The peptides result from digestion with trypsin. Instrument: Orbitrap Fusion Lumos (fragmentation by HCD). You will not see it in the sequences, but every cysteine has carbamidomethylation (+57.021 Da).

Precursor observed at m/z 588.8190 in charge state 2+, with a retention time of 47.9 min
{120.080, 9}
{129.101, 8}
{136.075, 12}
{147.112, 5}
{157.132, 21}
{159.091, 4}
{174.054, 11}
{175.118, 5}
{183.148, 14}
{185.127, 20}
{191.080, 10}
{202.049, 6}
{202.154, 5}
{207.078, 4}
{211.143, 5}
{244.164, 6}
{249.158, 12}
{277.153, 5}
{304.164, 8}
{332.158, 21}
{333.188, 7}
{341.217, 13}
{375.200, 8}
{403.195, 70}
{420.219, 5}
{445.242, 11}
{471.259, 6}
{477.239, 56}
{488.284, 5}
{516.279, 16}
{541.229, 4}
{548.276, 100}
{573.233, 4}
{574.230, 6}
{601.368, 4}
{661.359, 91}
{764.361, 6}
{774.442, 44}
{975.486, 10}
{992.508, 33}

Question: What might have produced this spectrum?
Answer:
* ALW(+31.99)LLAGSASR 90%

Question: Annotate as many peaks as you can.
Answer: 157.132 a_2, 159.091 Imm-W, 175.118 y_1, 185.127 b_2, 304.164 int LW(+31.99)-CO, 332.158 int LW(+31.99), 333.188 y_3, 375.200 a_3, 403.195 b_3, 420.219 y_4, 445.242 int LW(+31.99)L, 477.239 y_5, 488.284 a_4, 516.279 b_4, 548.276 y_6, 661.359 y_7, 774.442 y_8, 975.486 y_9-NH3, 992.508 y_9

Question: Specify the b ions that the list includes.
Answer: b2, b3 and b4.

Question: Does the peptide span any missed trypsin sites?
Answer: None were missed.

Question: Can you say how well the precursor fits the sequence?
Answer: The error is -5.5 ppm relative to the theoretical m/z of 588.8222.

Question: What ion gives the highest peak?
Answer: m/z 548.276, ion y_6, the last 6 residues (AGSASR), charge 1+.